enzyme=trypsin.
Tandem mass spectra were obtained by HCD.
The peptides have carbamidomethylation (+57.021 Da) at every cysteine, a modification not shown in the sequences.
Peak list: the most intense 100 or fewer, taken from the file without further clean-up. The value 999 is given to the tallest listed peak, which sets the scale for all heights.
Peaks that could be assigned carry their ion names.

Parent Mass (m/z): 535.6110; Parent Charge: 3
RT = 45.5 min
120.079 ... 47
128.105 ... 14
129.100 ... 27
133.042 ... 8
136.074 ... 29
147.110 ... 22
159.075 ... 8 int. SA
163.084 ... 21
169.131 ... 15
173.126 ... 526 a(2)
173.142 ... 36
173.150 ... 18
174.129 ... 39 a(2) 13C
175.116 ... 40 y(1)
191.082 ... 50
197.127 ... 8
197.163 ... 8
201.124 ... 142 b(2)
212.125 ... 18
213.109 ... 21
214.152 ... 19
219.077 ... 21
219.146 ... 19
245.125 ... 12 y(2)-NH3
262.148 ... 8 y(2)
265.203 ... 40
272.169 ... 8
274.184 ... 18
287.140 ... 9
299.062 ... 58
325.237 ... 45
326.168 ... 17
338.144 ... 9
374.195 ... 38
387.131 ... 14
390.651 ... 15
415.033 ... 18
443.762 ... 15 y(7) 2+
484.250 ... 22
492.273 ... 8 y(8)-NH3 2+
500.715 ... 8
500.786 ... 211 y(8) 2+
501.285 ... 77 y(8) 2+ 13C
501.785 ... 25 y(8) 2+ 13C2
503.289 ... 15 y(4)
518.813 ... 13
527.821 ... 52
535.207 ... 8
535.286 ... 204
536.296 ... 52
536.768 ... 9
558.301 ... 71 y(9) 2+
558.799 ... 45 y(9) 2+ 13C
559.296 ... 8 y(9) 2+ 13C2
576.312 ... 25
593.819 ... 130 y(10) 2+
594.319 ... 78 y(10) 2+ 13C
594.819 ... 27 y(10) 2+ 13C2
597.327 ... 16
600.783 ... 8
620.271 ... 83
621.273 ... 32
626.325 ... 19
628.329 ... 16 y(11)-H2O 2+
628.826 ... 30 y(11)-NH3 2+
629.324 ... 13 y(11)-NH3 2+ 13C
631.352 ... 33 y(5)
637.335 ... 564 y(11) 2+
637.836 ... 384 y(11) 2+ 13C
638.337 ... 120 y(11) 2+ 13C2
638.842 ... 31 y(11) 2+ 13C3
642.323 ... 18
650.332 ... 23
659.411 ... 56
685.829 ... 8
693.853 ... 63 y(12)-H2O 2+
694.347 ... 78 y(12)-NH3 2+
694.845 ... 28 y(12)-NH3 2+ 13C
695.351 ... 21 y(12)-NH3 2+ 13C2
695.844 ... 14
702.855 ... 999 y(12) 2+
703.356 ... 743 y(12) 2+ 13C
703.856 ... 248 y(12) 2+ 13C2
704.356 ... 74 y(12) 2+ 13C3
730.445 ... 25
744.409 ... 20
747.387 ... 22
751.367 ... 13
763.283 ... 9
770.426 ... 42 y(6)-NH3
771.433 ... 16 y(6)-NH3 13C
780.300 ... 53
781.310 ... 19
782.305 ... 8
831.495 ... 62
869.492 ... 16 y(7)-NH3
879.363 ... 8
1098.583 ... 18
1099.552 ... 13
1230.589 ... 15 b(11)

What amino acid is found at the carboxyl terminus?
R, that is, arginine.

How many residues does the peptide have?
Its length is 14 residues.

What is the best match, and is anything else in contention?
* SLMSADNVRQQLSR (prob. 99%)

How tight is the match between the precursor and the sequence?
Calculation gives m/z 535.6106, hence an error of +0.7 ppm.

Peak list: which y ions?
y1, y2, y4, y5, y7, y8, y9, y10, y11 and y12.